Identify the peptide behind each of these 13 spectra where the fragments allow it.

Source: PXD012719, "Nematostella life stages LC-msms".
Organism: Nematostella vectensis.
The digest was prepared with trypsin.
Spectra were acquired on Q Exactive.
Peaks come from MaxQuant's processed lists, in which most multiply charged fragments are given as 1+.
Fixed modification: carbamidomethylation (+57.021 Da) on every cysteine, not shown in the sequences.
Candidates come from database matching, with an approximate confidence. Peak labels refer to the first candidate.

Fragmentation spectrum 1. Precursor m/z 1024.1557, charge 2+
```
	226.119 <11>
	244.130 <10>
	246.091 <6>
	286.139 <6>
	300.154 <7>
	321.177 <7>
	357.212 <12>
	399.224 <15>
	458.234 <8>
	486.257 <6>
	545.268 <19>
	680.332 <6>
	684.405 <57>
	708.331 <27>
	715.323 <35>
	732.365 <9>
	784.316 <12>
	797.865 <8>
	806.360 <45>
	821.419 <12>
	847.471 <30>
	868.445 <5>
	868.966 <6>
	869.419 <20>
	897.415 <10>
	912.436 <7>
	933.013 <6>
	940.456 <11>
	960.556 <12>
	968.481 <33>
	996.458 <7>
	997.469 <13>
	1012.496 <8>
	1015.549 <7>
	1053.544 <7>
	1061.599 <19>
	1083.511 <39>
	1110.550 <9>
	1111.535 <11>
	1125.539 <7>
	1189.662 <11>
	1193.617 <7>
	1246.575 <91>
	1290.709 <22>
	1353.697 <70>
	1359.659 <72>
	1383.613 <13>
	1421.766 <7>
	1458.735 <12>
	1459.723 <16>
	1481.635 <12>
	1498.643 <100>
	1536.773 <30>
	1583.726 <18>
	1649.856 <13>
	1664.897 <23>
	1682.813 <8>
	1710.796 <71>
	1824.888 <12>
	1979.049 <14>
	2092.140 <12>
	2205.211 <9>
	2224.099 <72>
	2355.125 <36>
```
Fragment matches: no assignments
Plausible peptides: no reliable match
Measured neutral mass: 2046.297 Da

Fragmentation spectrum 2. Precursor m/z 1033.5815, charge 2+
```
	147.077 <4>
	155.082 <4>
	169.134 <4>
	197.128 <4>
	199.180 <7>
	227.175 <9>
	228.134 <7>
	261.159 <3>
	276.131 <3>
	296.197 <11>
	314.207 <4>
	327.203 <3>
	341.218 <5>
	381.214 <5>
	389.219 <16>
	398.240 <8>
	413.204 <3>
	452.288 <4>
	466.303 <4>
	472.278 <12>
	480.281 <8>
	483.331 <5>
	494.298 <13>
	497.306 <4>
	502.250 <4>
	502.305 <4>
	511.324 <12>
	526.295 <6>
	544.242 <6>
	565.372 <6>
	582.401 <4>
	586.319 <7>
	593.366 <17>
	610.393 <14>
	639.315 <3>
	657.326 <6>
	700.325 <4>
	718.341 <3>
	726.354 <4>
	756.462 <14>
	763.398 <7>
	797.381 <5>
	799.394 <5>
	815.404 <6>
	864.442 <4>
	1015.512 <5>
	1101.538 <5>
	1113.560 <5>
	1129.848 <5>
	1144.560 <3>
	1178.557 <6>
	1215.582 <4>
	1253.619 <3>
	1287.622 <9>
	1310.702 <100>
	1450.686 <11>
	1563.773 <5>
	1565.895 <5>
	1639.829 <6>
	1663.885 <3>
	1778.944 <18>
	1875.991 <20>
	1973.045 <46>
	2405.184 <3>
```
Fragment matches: no assignments
Plausible peptides: unidentified
Measured neutral mass: 2065.148 Da

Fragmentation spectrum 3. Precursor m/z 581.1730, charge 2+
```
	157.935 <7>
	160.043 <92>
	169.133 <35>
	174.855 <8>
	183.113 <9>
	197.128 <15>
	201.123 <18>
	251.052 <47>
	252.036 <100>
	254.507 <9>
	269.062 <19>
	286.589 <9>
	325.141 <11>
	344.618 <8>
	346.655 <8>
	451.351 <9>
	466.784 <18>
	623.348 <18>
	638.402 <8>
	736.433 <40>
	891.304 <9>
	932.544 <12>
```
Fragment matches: no assignments
Plausible peptides: unknown
Measured neutral mass: 1160.331 Da

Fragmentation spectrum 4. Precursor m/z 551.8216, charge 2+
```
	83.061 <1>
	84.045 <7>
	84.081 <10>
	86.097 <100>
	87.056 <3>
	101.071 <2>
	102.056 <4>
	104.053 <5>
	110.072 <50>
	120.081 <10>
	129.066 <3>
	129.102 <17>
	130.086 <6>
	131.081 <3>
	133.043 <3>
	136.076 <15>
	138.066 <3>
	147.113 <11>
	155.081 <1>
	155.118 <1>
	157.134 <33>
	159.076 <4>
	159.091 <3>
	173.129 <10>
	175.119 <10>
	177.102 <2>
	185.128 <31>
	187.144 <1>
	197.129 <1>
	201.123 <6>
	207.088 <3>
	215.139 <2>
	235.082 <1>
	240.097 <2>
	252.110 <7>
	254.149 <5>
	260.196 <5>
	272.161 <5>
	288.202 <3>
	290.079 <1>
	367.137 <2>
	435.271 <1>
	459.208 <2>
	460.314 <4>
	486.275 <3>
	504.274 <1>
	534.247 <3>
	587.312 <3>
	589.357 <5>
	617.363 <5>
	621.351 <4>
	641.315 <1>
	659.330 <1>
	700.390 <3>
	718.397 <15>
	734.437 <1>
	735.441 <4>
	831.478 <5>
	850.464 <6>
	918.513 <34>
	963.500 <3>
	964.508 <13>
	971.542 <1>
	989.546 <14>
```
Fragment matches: no assignments
Plausible peptides: not identified
Measured neutral mass: 1101.629 Da

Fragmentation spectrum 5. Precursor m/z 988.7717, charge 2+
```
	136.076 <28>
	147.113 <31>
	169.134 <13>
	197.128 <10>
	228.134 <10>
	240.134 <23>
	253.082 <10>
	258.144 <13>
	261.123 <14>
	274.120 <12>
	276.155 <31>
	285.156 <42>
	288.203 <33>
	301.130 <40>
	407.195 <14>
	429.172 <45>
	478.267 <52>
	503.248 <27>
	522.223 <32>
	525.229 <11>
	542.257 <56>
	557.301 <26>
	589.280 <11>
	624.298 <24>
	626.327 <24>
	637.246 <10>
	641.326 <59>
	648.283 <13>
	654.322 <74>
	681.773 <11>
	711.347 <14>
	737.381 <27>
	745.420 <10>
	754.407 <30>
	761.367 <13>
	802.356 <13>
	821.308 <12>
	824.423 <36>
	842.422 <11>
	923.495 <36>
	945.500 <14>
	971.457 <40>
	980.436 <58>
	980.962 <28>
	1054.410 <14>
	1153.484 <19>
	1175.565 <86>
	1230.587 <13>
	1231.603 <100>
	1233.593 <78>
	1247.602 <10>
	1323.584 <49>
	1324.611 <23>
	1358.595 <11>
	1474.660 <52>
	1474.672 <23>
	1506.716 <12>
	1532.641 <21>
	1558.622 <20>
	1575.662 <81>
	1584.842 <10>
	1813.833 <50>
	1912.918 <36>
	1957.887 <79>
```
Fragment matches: no assignments
Plausible peptides: unidentified
Measured neutral mass: 1975.529 Da

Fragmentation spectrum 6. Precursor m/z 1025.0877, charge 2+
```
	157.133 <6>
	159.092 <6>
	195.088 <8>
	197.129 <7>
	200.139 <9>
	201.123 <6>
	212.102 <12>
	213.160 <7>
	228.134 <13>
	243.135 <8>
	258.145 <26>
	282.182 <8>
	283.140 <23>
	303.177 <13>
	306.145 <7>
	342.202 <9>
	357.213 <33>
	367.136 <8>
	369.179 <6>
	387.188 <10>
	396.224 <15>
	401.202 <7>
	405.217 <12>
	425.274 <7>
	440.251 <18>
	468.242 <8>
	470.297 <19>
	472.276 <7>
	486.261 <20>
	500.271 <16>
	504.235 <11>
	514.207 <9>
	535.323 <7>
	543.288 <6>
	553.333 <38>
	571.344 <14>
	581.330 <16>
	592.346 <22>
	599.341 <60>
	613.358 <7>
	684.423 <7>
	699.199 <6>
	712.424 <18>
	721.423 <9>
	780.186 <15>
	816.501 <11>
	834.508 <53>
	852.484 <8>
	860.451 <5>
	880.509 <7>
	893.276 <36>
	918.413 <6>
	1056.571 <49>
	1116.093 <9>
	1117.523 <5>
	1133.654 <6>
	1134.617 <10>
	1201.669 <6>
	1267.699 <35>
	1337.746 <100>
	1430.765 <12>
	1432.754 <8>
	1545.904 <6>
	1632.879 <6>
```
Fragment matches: no assignments
Plausible peptides: not identified
Measured neutral mass: 2048.161 Da

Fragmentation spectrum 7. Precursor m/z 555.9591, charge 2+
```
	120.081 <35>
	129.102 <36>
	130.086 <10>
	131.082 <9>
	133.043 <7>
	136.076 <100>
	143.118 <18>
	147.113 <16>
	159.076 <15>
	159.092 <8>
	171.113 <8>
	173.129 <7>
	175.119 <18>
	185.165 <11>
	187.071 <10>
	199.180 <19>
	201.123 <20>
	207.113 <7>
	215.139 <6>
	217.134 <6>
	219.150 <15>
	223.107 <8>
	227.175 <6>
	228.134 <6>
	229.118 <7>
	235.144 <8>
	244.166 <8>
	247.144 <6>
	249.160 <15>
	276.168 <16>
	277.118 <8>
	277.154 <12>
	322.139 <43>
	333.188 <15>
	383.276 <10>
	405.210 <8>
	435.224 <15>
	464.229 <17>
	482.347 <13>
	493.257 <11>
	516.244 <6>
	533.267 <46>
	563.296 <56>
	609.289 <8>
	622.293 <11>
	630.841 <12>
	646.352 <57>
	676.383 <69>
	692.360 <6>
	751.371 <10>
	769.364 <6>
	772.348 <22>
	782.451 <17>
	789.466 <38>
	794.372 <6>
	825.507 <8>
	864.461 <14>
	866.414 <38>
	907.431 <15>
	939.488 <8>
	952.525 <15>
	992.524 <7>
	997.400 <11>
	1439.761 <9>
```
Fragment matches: no assignments
Plausible peptides: unidentified
Measured neutral mass: 1109.904 Da

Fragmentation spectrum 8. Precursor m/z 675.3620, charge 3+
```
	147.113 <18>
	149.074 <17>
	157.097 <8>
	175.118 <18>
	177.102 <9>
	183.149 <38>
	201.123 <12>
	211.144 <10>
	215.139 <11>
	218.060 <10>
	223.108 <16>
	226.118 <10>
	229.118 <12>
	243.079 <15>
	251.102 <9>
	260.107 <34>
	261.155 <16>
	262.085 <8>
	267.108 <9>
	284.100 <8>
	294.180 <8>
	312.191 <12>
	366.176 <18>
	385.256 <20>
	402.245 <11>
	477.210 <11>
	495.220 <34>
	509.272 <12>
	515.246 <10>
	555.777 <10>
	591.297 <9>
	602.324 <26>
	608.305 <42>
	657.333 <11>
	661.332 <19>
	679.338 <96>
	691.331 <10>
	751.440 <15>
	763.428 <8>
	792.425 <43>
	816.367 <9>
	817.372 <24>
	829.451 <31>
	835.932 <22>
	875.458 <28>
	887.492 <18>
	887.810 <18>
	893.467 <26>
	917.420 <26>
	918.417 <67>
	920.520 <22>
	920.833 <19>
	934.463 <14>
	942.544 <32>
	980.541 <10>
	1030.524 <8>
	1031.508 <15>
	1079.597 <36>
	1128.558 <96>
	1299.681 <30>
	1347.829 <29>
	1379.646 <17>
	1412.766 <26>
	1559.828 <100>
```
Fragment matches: no assignments
Plausible peptides: unknown
Measured neutral mass: 2023.064 Da

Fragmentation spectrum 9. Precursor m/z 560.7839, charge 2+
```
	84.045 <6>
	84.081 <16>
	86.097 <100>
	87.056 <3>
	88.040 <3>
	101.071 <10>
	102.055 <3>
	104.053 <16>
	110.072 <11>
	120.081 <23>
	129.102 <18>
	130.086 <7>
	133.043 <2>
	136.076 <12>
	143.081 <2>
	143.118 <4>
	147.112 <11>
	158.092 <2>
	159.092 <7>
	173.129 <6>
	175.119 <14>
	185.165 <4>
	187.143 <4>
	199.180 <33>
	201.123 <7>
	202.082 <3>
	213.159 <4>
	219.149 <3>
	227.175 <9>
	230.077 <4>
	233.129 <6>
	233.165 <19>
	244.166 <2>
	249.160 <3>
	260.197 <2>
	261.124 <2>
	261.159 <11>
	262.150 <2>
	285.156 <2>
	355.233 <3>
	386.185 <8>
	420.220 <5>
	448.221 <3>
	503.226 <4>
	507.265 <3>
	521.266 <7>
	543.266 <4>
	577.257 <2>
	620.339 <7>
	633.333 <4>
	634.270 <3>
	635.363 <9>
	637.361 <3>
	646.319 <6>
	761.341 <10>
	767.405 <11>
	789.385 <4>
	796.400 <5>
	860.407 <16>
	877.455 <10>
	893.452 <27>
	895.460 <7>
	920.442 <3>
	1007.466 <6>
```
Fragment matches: no assignments
Plausible peptides: unassigned
Measured neutral mass: 1119.553 Da

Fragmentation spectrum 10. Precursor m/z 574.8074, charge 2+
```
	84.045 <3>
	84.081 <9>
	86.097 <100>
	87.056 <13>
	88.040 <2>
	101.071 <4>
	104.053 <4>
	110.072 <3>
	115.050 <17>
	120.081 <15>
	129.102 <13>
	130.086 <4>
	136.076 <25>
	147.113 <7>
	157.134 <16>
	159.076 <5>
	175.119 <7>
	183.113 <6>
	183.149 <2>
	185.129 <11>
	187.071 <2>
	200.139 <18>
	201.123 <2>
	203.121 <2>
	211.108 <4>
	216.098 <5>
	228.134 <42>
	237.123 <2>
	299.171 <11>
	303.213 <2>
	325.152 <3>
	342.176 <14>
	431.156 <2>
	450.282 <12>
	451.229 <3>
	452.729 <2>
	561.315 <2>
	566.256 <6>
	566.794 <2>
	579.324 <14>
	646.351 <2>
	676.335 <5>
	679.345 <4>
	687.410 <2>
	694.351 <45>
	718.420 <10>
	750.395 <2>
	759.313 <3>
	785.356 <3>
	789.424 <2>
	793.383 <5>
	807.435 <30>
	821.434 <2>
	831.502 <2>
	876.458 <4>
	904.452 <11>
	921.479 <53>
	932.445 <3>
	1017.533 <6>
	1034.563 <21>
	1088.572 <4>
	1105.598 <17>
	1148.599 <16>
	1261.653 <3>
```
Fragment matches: no assignments
Plausible peptides: none found
Measured neutral mass: 1147.600 Da

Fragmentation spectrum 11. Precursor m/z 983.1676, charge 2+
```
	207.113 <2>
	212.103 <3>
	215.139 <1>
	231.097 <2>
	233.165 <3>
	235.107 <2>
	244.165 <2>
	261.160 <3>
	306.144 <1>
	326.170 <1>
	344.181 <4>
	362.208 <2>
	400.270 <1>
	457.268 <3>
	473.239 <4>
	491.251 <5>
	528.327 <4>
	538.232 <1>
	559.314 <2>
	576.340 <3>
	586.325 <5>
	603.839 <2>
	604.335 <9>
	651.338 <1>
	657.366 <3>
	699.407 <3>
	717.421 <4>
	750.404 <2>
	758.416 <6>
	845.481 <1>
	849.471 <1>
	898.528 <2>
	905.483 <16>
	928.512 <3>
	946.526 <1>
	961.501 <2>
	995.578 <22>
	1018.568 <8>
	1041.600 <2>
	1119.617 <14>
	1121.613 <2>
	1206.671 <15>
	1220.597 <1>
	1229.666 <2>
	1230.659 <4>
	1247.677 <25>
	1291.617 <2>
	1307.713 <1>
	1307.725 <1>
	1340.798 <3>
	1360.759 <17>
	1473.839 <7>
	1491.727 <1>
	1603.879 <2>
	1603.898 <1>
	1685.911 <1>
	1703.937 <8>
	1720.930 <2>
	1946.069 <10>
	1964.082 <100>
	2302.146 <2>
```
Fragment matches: no assignments
Plausible peptides: not identified
Measured neutral mass: 1964.321 Da

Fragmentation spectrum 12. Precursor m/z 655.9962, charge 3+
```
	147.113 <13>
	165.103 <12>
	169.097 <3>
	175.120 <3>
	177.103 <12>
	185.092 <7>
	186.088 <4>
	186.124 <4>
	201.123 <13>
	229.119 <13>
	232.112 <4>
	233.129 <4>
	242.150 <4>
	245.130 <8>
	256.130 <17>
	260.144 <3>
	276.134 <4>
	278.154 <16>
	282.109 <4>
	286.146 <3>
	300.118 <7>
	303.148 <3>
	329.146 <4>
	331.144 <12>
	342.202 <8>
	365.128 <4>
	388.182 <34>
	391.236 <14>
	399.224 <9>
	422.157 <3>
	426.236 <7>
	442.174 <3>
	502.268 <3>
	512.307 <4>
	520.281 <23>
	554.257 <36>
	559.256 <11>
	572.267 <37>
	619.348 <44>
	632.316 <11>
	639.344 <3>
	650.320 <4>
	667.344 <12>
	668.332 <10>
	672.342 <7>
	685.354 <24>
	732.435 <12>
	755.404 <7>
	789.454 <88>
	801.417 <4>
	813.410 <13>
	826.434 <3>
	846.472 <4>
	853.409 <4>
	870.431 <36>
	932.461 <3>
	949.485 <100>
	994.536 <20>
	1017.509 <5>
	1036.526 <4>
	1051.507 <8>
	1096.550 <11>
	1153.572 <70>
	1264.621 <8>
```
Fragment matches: no assignments
Plausible peptides: no confident match
Measured neutral mass: 1964.967 Da

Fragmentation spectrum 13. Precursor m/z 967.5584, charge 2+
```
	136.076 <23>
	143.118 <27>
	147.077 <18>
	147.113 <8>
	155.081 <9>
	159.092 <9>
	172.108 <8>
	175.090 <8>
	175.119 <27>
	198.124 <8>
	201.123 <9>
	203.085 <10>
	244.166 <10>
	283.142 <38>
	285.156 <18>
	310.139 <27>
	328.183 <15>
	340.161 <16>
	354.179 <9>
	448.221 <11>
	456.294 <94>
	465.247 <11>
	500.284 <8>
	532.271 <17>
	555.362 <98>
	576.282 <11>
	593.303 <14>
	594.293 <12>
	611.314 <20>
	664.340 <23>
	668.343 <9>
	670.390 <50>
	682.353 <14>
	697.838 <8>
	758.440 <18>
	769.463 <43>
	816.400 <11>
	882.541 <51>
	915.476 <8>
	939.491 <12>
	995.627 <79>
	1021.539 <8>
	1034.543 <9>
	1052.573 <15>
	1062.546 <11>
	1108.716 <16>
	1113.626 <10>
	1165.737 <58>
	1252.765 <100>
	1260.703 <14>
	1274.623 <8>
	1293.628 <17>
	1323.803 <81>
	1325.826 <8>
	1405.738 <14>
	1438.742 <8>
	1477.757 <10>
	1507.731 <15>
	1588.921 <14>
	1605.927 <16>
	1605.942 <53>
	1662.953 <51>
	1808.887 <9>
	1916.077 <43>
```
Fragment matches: no assignments
Plausible peptides: not identified
Measured neutral mass: 1933.102 Da